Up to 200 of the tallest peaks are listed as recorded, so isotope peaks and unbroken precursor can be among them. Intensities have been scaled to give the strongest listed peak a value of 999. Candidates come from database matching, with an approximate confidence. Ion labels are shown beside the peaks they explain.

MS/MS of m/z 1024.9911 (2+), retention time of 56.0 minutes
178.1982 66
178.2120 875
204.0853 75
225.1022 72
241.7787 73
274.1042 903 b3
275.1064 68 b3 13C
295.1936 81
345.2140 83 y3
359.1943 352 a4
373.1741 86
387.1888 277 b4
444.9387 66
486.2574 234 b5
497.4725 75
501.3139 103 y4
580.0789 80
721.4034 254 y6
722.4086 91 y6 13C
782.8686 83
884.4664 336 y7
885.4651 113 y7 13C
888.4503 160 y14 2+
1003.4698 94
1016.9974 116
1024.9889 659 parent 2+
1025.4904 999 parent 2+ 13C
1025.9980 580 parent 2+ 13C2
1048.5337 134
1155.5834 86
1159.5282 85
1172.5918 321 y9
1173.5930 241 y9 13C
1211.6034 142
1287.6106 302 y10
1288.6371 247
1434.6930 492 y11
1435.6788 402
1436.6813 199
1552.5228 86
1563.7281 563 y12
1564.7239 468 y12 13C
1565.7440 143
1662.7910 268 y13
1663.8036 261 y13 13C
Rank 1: TGDIVEFDC(+57.02)KYGYRPTK
Match probability: 99%
Monoisotopic mass: 2047.9673 Da
Precursor mass error: +0.2 ppm
Intensity explained: 71%
Cleavages seen: 10 of 16
Residues the ladder does not order: T1-D3, C9-K10, G12-Y13, P15-K17

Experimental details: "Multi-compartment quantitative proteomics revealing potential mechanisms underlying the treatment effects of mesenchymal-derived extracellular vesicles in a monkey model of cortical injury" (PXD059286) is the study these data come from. The sample analysed here came from Macaca mulatta. Recorded for this sample: material: depleted plasma; health: cortical injury of primary motor cortex; time: 14 days after injury (before second infusion). Digestion protease: trypsin. Recorded with HCD fragmentation (instrument: Orbitrap Fusion Lumos).